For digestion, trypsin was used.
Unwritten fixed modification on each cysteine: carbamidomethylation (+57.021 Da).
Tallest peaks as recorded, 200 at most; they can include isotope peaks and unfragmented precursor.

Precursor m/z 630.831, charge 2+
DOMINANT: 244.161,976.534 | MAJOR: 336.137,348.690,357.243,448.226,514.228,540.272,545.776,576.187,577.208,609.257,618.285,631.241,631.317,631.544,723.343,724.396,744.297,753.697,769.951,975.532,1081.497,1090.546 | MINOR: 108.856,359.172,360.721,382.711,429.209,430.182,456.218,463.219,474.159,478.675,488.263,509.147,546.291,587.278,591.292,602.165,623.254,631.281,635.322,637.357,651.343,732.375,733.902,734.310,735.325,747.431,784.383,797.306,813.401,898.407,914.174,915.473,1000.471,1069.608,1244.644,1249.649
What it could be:
#1 GLDPMLNYIPK, near certain, 98%
Elemental formula: C58H93N13O16S
Calculated monoisotopic mass: 1259.6584 Da
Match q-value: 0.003
Termini: one end was not made by the enzyme
Peak assignments: 244.161 -> y2, 357.243 -> y3, 359.172 -> int. MLN, 456.218 -> int. PMLN, 488.263 -> y8(2+), 514.228 -> b5, 545.776 -> y9(2+), 723.343 -> b7-H2O, 747.431 -> y6, 975.532 -> y8, 1000.471 -> b9-NH3, 1090.546 -> y9